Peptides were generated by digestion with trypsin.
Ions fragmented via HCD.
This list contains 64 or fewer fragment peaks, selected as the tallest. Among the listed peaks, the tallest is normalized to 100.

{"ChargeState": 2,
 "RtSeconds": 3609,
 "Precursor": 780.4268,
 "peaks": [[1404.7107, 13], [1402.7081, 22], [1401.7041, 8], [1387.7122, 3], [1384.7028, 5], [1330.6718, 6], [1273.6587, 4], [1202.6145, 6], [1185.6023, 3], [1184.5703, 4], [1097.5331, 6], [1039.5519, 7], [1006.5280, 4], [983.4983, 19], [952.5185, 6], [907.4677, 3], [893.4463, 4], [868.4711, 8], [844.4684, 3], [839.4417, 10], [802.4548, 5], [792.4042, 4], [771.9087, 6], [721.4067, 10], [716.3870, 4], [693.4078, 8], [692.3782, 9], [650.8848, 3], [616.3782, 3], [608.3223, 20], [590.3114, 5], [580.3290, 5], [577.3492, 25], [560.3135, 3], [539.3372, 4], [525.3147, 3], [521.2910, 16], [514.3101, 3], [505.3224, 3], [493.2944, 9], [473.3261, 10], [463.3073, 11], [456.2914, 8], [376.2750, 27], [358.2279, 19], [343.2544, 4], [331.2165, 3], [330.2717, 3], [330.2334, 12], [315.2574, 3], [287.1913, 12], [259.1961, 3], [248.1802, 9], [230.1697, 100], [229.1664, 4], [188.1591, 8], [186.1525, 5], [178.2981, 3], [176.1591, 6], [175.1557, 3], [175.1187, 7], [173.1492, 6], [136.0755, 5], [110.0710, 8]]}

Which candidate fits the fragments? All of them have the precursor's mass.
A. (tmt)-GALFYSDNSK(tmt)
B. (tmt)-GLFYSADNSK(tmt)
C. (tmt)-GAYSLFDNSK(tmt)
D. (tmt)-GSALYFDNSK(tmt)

Candidate C: (tmt)-GAYSLFDNSK(tmt). Matched ions (b and y): 12 for A, 10 for B, 18 for C and 12 for D.

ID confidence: 99%
Fragment annotation: y1 at 376.2750 | y2 at 463.3073 | y3 at 577.3492 | y4 at 692.3782 | y5 at 839.4417 | y6 at 952.5185 | y7 at 1039.5519 | y8 at 1202.6145 | y9 at 1273.6587 | b1 at 287.1913 | b2 at 358.2279 | b3 at 521.2910 | b4 at 608.3223 | b5 at 721.4067 | b6 at 868.4711 | b7 at 983.4983 | b8 at 1097.5331 | b9 at 1184.5703 | y8-NH3 at 1185.6023 | b4-H2O at 590.3114 | a1 at 259.1961 | a2 at 330.2334 | a3 at 493.2944 | a4 at 580.3290 | a5 at 693.4078 | p-NH3^2 at 771.9087 | imm(Y) at 136.0755 | whole tag at 230.1697